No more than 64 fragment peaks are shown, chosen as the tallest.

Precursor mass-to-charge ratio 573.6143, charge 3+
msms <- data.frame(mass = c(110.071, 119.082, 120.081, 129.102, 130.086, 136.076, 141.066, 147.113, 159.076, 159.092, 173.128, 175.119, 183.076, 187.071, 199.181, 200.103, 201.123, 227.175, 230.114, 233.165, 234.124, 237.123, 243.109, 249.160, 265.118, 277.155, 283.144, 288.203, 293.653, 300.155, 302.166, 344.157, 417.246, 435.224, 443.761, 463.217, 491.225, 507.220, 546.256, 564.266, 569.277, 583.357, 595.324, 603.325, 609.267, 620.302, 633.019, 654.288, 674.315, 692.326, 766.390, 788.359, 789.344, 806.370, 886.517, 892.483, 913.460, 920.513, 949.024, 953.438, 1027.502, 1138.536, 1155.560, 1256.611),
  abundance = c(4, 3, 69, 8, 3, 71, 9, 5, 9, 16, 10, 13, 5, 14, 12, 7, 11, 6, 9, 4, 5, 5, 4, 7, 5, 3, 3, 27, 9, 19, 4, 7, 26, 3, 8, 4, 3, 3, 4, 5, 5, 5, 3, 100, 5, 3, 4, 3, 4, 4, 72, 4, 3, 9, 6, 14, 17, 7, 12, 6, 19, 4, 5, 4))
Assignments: 175.12 (y1) | 288.20 (y2) | 417.25 (y3) | 603.33 (y4) | 302.17 (y4(2+)) | 766.39 (y5) | 913.46 (y6) | 1027.50 (y7) | 1155.56 (y8) | 1256.61 (y9) | 187.07 (b2) | 300.16 (b3) | 463.22 (b4) | 564.27 (b5) | 692.33 (b6) | 806.37 (b7) | 953.44 (b8) | 293.65 (y4-17(2+)) | 1138.54 (y8-17) | 569.28 (y8-18(2+)) | 546.26 (b5-18) | 674.32 (b6-18) | 788.36 (b7-18) | 789.34 (b7-17) | 159.08 (a2) | 435.22 (a4) | 230.11 (int(TQ)) | 237.12 (int(YT-28)) | 243.11 (int(QN)) | 249.16 (int(IY-28)) | 265.12 (int(YT)) | 277.16 (int(IY)) | 344.16 (int(TQN)) | 491.23 (int(TQNF)) | 507.22 (int(YTQN)) | 120.08 (immonium F) | 136.08 (immonium Y) | 159.09 (immonium W)
Best candidate: ADIYTQNFYWELR - 0.99
Formula: C81H111N19O23
Calculated monoisotopic mass: 1717.8100 Da
Error: +6.4 ppm
Matched intensity: 78%

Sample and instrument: The biological source of the sample is Homo sapiens. Conditions of this sample: clinical group: histologically normal; time: adult; material: adrenal gland; extract: SDS-PAGE gel protein fractionation; method: gel fractionation, LTQ Orbitrap Velos; fraction: 07. The sample was digested using trypsin. Fragmentation technique: HCD.